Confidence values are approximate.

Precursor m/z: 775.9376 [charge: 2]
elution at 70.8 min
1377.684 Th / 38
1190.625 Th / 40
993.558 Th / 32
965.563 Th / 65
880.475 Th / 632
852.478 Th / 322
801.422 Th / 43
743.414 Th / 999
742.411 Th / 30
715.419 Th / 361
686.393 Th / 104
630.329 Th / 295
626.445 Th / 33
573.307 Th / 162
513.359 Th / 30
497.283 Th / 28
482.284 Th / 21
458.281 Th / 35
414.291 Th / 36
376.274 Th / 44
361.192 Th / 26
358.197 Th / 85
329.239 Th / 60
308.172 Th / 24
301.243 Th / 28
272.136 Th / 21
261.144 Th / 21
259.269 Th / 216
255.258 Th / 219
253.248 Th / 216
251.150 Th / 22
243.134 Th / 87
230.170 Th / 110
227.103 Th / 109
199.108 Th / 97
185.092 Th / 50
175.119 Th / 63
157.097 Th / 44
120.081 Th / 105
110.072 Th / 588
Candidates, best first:
- [+229.1629]-VEDGLHIISPEL (0.99)
Mods: a TMT 6/10/11-plex tag on the N-terminus; Calculated monoisotopic mass: 1549.8555 Da; Explained intensity: 77%; Cleavages seen: 9 of 11; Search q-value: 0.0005; Observed mass: 1549.861 Da; Cleavage: one end was not made by the enzyme
Labelled peaks: 110.072 imm H | 157.097 internal SP-CO | 185.092 internal SP | 199.108 internal PE-CO | 227.103 internal PE | 230.170 intact tag | 243.134 y2-H2O | 251.150 internal LH | 261.144 y2 | 301.243 a1 | 308.172 internal GLH | 329.239 b1 | 358.197 y3 | 458.281 b2 | 497.283 b7 2+ | 573.307 b3 | 630.329 b4 | 715.419 a5 | 743.414 b5 | 852.478 a6 | 880.475 b6 | 965.563 a7 | 993.558 b7

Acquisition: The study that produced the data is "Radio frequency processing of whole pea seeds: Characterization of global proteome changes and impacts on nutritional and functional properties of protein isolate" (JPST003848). Sample organism: Lathyrus oleraceus subsp. oleraceus. Sample conditions: material: seed protein isolate. Protease for the digest: trypsin. Instrument for these spectra: Q Exactive.